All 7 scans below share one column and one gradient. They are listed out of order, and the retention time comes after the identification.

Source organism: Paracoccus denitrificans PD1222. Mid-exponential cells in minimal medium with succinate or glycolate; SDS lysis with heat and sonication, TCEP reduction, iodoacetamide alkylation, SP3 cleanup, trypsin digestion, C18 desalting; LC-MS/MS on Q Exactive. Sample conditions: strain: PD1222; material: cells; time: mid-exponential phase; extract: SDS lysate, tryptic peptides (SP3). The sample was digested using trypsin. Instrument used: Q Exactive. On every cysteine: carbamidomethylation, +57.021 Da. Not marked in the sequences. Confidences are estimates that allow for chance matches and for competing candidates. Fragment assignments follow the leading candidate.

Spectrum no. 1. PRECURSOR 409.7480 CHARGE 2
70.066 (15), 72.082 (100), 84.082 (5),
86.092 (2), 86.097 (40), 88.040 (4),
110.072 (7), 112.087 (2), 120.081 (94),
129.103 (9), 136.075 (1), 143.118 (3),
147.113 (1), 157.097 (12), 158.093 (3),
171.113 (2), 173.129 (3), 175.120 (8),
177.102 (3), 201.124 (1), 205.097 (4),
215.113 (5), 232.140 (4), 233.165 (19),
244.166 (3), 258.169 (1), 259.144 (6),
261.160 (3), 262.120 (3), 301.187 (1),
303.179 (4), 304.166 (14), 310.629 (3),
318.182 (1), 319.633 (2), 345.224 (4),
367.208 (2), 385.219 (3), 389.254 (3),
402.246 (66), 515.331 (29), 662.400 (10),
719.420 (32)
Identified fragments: [(72.082, "imm V"), (86.097, "imm L/I"), (112.087, "imm R-NH3"), (120.081, "imm F"), (129.103, "a2"), (143.118, "internal IG-CO"), (157.097, "b2"), (158.093, "y1-NH3"), (171.113, "internal IG"), (175.120, "y1"), (177.102, "internal GF-CO"), (205.097, "internal GF"), (215.113, "y2-NH3"), (232.140, "y2"), (233.165, "internal FI-CO"), (258.169, "y5++"), (261.160, "internal FI"), (304.166, "b3"), (318.182, "internal GFI"), (345.224, "y3"), (385.219, "y4-NH3"), (402.246, "y4"), (515.331, "y5"), (662.400, "y6"), (719.420, "y7")]
Rank 1: VGFIGLGR 0.99
RT: 61.3 min

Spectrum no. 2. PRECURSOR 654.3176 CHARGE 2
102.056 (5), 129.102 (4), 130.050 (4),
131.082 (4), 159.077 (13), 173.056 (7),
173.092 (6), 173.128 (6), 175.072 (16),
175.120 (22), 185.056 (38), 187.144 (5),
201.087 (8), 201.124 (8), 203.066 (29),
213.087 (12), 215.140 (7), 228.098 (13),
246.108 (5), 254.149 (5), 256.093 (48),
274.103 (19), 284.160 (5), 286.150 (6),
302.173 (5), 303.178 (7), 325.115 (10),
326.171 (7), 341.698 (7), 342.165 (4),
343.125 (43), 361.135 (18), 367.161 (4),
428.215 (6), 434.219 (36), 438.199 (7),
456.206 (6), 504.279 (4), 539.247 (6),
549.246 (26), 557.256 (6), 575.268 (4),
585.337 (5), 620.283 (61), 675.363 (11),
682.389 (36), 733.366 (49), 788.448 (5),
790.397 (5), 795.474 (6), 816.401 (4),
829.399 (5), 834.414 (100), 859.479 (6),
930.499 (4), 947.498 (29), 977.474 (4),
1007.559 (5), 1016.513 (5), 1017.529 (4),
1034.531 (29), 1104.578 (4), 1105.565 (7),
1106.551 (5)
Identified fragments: [(131.082, "internal SA-CO"), (159.077, "internal SA"), (173.128, "internal SL-CO"), (175.072, "a2"), (175.120, "y1"), (185.056, "b2-H2O"), (187.144, "internal LT-CO"), (201.124, "internal SL"), (203.066, "b2"), (215.140, "internal LT"), (246.108, "a3"), (256.093, "b3-H2O"), (274.103, "b3"), (284.160, "internal SLT-H2O"), (286.150, "y2-NH3"), (302.173, "internal SLT"), (303.178, "y2"), (343.125, "b4-H2O"), (361.135, "b4"), (434.219, "y3"), (456.206, "b5-H2O"), (549.246, "y4"), (557.256, "b6-H2O"), (575.268, "b6"), (620.283, "y5"), (733.366, "y6"), (816.401, "y7-H2O"), (834.414, "y7"), (947.498, "y8"), (1016.513, "y9-H2O"), (1034.531, "y9"), (1105.565, "y10")]
Rank 1: DSASLTLADMQR 0.99
RT: 53.9 min

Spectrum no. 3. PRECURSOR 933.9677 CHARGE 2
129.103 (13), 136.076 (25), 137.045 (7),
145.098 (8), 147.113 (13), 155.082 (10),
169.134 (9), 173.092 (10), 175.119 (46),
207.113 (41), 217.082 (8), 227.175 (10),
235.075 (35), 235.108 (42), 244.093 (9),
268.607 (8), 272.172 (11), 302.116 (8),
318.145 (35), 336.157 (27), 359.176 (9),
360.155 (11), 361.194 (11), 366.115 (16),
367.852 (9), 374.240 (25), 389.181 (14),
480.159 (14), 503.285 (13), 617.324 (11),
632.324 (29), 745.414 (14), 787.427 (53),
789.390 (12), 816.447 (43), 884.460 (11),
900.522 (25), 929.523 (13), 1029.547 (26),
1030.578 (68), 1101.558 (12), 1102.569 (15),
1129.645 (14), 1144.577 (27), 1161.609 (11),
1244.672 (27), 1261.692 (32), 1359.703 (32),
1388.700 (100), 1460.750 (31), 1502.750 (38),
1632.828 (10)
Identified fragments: [(129.103, "y1-H2O"), (145.098, "internal TA-CO"), (147.113, "y1"), (155.082, "internal TA-H2O"), (173.092, "internal TA"), (207.113, "a2"), (217.082, "internal TD"), (235.108, "b2"), (318.145, "b3-H2O"), (336.157, "b3"), (374.240, "y4"), (389.181, "b4-H2O"), (503.285, "y5"), (632.324, "y6"), (745.414, "y7"), (816.447, "y8"), (929.523, "y9"), (1030.578, "y10"), (1129.645, "y11"), (1244.672, "y12"), (1359.703, "y13"), (1460.750, "y14"), (1632.828, "y16")]
Rank 1: SFTATDDVTLAIEEGAVK 0.99
Likely interfering peptide: M[+15.9949]SMNPFDEIAVEEAIR, charge 2, m/z 934.44; its peaks: y1 175.119, b2 235.075, b3 366.115, b4 480.159, y5 617.324, y7 787.427, y12 1388.700, y13 1502.750
RT: 103.1 min

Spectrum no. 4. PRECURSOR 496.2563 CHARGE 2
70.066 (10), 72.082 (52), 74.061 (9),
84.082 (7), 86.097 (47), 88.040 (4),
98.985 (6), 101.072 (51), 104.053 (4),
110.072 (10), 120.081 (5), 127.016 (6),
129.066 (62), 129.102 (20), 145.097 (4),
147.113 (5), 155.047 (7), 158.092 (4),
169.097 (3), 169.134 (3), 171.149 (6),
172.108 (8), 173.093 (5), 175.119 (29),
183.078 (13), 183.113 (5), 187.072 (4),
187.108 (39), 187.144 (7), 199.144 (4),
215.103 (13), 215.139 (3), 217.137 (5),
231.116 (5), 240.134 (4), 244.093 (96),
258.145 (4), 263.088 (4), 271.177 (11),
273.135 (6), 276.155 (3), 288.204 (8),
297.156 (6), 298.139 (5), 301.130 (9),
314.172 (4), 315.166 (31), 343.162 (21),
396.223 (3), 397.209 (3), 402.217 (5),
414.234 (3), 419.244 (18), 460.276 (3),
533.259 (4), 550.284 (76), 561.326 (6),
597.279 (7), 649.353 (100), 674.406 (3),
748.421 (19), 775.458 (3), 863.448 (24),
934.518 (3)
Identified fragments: [(72.082, "imm V"), (86.097, "imm L/I"), (88.040, "imm D"), (101.072, "a2"), (104.053, "imm M"), (129.066, "b2"), (158.092, "y1-NH3"), (171.149, "internal VV-CO"), (175.119, "y1"), (187.072, "internal AD"), (187.108, "internal DV-CO"), (199.144, "internal VV"), (215.103, "internal DV"), (231.116, "internal VM"), (244.093, "b3"), (263.088, "internal MM"), (271.177, "y2-NH3"), (288.204, "y2"), (314.172, "internal DVV"), (315.166, "a4"), (343.162, "b4"), (402.217, "y3-NH3"), (419.244, "y3"), (533.259, "y4-NH3"), (550.284, "y4"), (649.353, "y5"), (748.421, "y6"), (863.448, "y7")]
Rank 1: GADVVMMLR 0.99
RT: 66.5 min

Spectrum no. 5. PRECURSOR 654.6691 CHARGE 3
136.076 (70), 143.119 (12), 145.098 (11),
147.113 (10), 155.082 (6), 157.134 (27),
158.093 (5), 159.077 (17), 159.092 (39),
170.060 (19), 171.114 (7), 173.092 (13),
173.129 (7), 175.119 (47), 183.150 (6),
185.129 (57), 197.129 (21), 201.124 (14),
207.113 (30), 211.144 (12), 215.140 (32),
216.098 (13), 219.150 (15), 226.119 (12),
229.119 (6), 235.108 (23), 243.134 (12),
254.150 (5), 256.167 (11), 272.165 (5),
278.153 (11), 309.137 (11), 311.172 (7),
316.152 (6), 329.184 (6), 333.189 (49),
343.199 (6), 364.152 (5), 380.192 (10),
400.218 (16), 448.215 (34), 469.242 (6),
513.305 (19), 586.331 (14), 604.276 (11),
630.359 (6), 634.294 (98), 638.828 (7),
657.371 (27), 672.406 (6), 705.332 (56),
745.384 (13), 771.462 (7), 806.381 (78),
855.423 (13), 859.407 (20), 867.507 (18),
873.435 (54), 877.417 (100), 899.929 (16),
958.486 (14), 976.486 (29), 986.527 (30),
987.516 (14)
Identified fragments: [(143.119, "internal GL-CO"), (145.098, "internal AT-CO"), (155.082, "internal AT-H2O"), (157.134, "a2"), (158.093, "y1-NH3"), (159.077, "internal AS"), (159.092, "imm W"), (171.114, "internal GL"), (173.092, "internal AT"), (173.129, "internal LS-CO"), (175.119, "y1"), (185.129, "b2"), (201.124, "internal LS"), (216.098, "y4-NH3++"), (229.119, "internal DL"), (256.167, "b3"), (309.137, "y5-NH3++"), (316.152, "internal SDL"), (329.184, "internal ASGL"), (333.189, "y3"), (343.199, "b4"), (400.218, "b5"), (448.215, "y4"), (513.305, "b6"), (634.294, "y5"), (705.332, "y6"), (806.381, "y7"), (855.423, "b10-H2O"), (859.407, "y8-H2O"), (873.435, "b10"), (877.417, "y8"), (958.486, "y9-H2O"), (976.486, "y9"), (986.527, "b11")]
Rank 1: IAASGLSASDLVATAWDSAR 0.99
RT: 102.3 min

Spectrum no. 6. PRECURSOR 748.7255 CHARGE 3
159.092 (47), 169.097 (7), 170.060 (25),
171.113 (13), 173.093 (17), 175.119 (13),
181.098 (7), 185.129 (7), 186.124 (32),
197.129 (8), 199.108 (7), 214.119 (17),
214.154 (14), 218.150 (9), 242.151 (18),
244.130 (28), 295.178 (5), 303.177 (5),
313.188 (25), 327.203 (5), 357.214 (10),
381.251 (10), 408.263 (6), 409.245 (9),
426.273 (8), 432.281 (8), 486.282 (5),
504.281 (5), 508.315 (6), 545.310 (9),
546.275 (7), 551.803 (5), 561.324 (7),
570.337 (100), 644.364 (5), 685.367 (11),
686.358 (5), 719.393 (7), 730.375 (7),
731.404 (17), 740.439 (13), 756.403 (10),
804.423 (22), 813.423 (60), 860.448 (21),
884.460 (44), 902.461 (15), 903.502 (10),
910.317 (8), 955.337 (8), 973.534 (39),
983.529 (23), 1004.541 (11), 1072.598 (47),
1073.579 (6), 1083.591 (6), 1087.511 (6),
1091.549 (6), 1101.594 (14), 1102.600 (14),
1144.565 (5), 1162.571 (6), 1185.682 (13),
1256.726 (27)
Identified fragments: [(173.093, "b2"), (175.119, "y1"), (244.130, "b3"), (303.177, "y2"), (327.203, "internal GAVV"), (357.214, "b4"), (504.281, "b5"), (570.337, "y5"), (685.367, "y6"), (756.403, "y7"), (813.423, "y8"), (884.460, "y9"), (983.529, "y10"), (1091.549, "b12"), (1144.565, "b13-H2O"), (1162.571, "b13")]
Rank 1: TAALFSAATEAGAVVAGADPAVQR 0.99
Likely interfering peptide: QLAIVLESVGLAER, charge 2, m/z 749.44; its peaks: b2 242.151, b3 313.188, b4 426.273, y5 545.310, y7 731.404, y8 860.448, y9 973.534, y10 1072.598, y11 1185.682, y12 1256.726
RT: 100.7 min

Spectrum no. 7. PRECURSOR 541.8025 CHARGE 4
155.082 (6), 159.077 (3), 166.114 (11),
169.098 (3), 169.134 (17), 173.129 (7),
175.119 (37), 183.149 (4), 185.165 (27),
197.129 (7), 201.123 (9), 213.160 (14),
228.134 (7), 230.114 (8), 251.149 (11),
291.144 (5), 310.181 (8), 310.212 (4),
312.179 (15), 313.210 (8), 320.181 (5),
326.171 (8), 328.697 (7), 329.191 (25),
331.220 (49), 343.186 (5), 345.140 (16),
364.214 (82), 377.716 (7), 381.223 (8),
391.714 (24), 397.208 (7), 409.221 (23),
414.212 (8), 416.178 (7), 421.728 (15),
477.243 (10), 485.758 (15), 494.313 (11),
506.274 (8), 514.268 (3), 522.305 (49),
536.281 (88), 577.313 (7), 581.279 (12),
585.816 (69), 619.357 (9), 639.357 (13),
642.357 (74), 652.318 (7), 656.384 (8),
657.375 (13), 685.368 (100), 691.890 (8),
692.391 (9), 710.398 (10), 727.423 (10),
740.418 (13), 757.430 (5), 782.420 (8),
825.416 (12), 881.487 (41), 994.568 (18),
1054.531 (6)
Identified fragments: [(159.077, "b2"), (166.114, "y2++"), (169.098, "internal AP"), (169.134, "internal PV-CO"), (173.129, "internal VT-CO"), (175.119, "y1"), (185.165, "internal VL-CO"), (197.129, "internal PV"), (201.123, "internal VT"), (213.160, "internal VL"), (230.114, "internal TQ"), (251.149, "internal LH"), (310.212, "internal PVL"), (313.210, "y2-H2O"), (320.181, "y5-NH3++"), (326.171, "internal PLD"), (328.697, "y5++"), (331.220, "y2"), (343.186, "b6++"), (345.140, "internal TQD"), (364.214, "y6++"), (381.223, "a4"), (391.714, "b7++"), (397.208, "internal DAPL"), (409.221, "b4"), (414.212, "internal HLY"), (416.178, "internal TQDA"), (421.728, "y7++"), (477.243, "y8-NH3++"), (485.758, "y8++"), (494.313, "a5"), (522.305, "b5"), (536.281, "y9++"), (585.816, "y10++"), (639.357, "y5-NH3"), (642.357, "y11++"), (656.384, "y5"), (657.375, "a6"), (685.368, "b6"), (691.890, "y12++"), (692.391, "y12++ 13C"), (710.398, "y6-NH3"), (727.423, "y6"), (740.418, "y13++"), (782.420, "b7"), (825.416, "y7-NH3"), (881.487, "b8"), (994.568, "b9"), (1054.531, "y9-NH3")]
Rank 1: SALHLYPVLVTQDAPLDRR 0.99
RT: 78.0 min